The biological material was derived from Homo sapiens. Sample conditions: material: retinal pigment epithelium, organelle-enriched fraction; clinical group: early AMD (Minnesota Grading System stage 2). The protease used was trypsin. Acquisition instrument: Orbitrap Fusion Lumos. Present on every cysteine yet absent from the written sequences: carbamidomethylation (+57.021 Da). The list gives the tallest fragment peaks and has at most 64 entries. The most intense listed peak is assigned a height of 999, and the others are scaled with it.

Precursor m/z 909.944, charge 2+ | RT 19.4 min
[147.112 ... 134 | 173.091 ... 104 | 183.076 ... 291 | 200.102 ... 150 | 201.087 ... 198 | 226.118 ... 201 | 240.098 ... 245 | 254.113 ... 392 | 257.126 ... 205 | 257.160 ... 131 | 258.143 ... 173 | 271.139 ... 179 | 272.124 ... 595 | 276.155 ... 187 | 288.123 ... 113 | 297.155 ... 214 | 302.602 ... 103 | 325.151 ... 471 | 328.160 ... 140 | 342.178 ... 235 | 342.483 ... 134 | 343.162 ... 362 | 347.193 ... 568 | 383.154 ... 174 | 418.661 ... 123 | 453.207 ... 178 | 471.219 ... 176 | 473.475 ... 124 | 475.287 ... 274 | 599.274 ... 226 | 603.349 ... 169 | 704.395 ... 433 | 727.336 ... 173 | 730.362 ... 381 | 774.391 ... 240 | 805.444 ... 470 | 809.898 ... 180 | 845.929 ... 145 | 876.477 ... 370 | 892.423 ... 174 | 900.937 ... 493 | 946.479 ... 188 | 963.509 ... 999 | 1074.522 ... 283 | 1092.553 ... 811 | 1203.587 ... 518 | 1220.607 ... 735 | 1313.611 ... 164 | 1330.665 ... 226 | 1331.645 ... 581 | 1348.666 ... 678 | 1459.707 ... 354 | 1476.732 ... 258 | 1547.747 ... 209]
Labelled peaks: y1 147.11, y2 276.16, y3 347.19, y4 475.29, y5 603.35, y6 704.40, y7 805.44, y8 876.48, y9 963.51, y10 1092.55, y11 1220.61, y12 1348.67, y13 1476.73, y14 1547.75, y14++ 774.39, y15++ 809.90, b2 201.09, b3 272.12, b4 343.16, b5 471.22, b6 599.27, b7 727.34, y2-H2O 258.14, y9-NH3 946.48, y11-NH3 1203.59, y12-H2O 1330.67, y12-NH3 1331.65, y13-NH3 1459.71, y13-NH3++ 730.36, b2-H2O 183.08, b3-H2O 254.11, b4-H2O 325.15, b5-H2O 453.21, a2 173.09, parent-H2O++ 900.94, int(AQ) 200.10, int(QQ) 257.13, int(QK) 257.16, int(AAQ) 271.14, int(AQQ) 328.16, int(AAAQ) 342.18
Leading candidate: EAAAQQQESATTQKAEK 0.99
Mods: none | Elemental formula: C73H123N23O31 | Theoretical neutral mass: 1817.8755 Da | Bonds covered: 15 of 16 | Neutral mass: 1817.873 Da